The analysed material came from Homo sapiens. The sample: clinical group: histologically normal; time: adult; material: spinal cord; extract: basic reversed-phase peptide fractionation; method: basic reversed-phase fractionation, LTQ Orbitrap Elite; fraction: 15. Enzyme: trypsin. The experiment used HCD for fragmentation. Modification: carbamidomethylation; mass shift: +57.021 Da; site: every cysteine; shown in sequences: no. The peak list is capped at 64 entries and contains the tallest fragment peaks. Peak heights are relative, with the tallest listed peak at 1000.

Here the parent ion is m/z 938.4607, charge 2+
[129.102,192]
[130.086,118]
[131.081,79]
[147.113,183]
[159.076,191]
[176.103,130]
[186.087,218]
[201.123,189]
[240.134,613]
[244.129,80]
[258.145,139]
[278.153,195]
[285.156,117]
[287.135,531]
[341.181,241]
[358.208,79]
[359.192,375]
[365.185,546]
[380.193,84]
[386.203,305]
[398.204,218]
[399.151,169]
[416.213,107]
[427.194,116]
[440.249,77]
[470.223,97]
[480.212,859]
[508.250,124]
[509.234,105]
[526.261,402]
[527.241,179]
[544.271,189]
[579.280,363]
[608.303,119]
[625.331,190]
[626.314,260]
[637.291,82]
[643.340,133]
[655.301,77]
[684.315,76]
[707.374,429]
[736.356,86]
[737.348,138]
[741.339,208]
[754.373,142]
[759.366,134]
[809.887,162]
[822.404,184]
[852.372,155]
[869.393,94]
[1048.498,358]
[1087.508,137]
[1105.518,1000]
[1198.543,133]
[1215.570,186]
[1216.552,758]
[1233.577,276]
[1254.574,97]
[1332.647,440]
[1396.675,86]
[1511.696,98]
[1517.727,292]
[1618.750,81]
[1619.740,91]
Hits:
1) GTVTGQVQGPEDKVN(+0.98)SMK (99%)
Modifications: deamidation on N15
Elemental formula: C77H130N22O30S
Mass error: +1.3 ppm
Share of listed intensity explained: 84%
Cleavages seen: 15 of 17
Source protein: Acylphosphatase-2 (ACYP2, P14621)
Location: 46-63
Species: Homo sapiens
Neutral mass: 1874.907 Da
Identified fragments: 129.102 y1-H2O, 130.086 y1-NH3, 131.081 a2, 147.113 y1, 159.076 b2, 186.087 internal GQ, 201.123 internal TV, 240.134 b3-H2O, 244.129 internal DK, 258.145 b3, 278.153 y2, 285.156 internal GQV, 287.135 internal TGQ, 341.181 b4-H2O, 359.192 b4, 365.185 y3, 386.203 internal VTGQ, 398.204 b5-H2O, 399.151 internal GPED, 416.213 b5, 470.223 internal PEDK, 480.212 y4, 526.261 b6-H2O, 527.241 b6-NH3, 544.271 b6, 579.280 y5, 625.331 b7-H2O, 626.314 b7-NH3, 643.340 b7, 684.315 internal PEDKVN(+0.98), 707.374 y6, 754.373 b8-NH3, 759.366 y14²⁺, 809.887 y15²⁺, 822.404 y7, 1048.498 y9, 1087.508 y10-H2O, 1105.518 y10, 1215.570 y11-H2O, 1216.552 y11-NH3, 1233.577 y11, 1332.647 y12, 1517.727 y14